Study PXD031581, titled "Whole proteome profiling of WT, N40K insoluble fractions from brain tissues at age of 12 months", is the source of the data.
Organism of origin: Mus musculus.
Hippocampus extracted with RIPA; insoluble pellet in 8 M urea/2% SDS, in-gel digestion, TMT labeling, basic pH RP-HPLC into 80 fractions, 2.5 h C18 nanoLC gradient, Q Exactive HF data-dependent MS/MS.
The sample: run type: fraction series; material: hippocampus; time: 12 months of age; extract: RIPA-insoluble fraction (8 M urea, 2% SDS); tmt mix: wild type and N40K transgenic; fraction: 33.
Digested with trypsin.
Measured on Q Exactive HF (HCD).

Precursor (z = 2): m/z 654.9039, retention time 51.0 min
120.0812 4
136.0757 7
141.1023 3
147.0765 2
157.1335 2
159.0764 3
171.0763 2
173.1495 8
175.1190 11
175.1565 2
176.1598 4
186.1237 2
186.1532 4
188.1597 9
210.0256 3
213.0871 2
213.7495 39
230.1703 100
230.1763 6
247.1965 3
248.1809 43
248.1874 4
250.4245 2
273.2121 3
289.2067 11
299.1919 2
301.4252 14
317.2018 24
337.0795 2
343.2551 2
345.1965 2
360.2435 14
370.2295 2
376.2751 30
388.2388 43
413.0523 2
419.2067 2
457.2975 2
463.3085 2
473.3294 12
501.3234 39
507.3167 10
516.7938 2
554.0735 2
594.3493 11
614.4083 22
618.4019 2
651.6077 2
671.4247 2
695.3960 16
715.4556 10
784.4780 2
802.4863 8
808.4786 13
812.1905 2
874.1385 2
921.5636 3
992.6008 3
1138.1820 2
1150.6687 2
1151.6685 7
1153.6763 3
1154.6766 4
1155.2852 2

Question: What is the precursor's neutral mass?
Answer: Neutral mass = 2 × (m/z − 1.00728) = 1307.793 Da.

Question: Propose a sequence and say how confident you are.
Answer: [TMT6plex]-SAILTSMK[TMT6plex]
ID confidence: high, 99%

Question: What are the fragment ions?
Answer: 376.2751 = y1 | 507.3167 = y2 | 594.3493 = y3 | 695.3960 = y4 | 808.4786 = y5 | 921.5636 = y6 | 992.6008 = y7 | 317.2018 = b1 | 388.2388 = b2 | 501.3234 = b3 | 614.4083 = b4 | 715.4556 = b5 | 802.4863 = b6 | 370.2295 = b2-H2O | 784.4780 = b6-H2O | 289.2067 = a1 | 360.2435 = a2 | 473.3294 = a3 | 230.1703 = tag ion

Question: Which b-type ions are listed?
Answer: b1, b2, b3, b4, b5 and b6.

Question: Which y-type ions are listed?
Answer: y1, y2, y3, y4, y5, y6 and y7.